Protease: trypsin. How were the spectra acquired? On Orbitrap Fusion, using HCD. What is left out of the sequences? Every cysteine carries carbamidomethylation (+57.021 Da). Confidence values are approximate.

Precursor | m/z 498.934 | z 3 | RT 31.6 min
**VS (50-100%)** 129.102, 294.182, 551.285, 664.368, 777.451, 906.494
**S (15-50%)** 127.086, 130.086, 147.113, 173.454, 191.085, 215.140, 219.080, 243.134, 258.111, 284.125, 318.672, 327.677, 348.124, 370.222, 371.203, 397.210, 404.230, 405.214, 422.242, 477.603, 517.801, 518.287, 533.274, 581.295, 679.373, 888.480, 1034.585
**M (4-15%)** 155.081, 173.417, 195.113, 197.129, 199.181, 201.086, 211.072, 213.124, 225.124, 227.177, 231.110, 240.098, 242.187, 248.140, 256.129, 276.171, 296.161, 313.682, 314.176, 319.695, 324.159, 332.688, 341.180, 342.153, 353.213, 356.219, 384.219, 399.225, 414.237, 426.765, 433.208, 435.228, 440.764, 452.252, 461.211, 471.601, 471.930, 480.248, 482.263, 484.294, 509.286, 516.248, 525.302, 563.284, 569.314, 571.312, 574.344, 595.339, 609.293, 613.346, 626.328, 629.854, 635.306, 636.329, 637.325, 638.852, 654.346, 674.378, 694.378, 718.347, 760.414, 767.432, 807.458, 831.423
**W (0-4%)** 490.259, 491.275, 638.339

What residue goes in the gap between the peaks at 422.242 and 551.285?
The interval measures 129.043 and matches glutamate (E), residue mass 129.043.

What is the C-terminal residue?
Residue: lysine (K).

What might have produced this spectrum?
M[+15.9949]AEIKELLEQFK 0.99

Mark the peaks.
y1 +K 147.113, y2 +F 294.182, y3 +Q 422.242, y4 +E 551.285, y5 +L 664.368, y5++ 332.688, y6 +L 777.451, y7 +E 906.494, y8 +K 1034.585, y8++ 517.801, y9++ +I 574.344, y10++ +E 638.852, y11++ +A 674.378, b2 +M[+15.9949]A 219.080, b3 +E 348.124, b4 +I 461.211, b6 +KE 718.347, b7 +L 831.423, y1-H2O 129.102, y1-NH3 130.086, y2-H2O 276.171, y3-H2O 404.230, y3-NH3 405.214, y4-H2O 533.274, y6-NH3 760.414, y7-H2O 888.480, y8-NH3++ 509.286, y10-H2O++ 629.854, b2-CH4SO 155.081, b3-CH4SO 284.125, b4-CH4SO 397.210, b5-CH4SO 525.302, b6-CH4SO 654.346, b7-CH4SO 767.432, a2 191.085, p-CH4SO+++ 477.603, int(LL-CO) 199.181, int(AE) 201.086, int(EI-CO) 215.140, int(EI-H2O) 225.124, int(LL) 227.177, int(EQ-H2O) 240.098, int(IK) 242.187, int(EI) 243.134, int(EQ) 258.111, int(ELL) 356.219

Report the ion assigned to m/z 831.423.
That's b7 at m/z 831.423, in other words the first 7 residues (MAEIKEL), charge 1+.